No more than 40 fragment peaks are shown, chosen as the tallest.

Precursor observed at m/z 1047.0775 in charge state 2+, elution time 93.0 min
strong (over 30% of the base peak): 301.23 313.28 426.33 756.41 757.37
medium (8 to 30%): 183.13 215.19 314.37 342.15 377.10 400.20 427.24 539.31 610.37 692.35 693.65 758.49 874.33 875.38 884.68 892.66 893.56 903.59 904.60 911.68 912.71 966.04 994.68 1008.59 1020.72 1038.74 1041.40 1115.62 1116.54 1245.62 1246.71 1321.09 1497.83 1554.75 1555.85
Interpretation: IAQIIGPVLDVAFPPGKM[Oxidation]PN, 0.75; else IAQIIGPVLDVAFPP[Oxidation]GKMPN, 0.10; else anything else, 0.15
Positional isomers that this scan does not fully resolve.
From protein: ATP synthase subunit beta, chloroplastic (atpB, P19366)
Neutral mass: 2092.140 Da
Labelled peaks, assuming the first: y7 at 756.41; b3 at 313.28; y7 M+1 at 757.37; b4 at 426.33; y15 M+1 at 1555.85; y15 at 1554.75; y8 at 903.59; b5 at 539.31; b10 at 1020.72; y14 at 1497.83; y3 at 377.10; y8 M+1 at 904.60; b4 M+1 at 427.24; b7 at 693.65

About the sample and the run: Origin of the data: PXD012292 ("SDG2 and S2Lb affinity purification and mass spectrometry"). The sample analysed here came from Arabidopsis thaliana. Sample details: material: seedlings; time: 10 days old. Proteins were digested with trypsin. Instrument: Orbitrap Fusion. Fragments were measured at unit resolution, so match them within 0.5 m/z.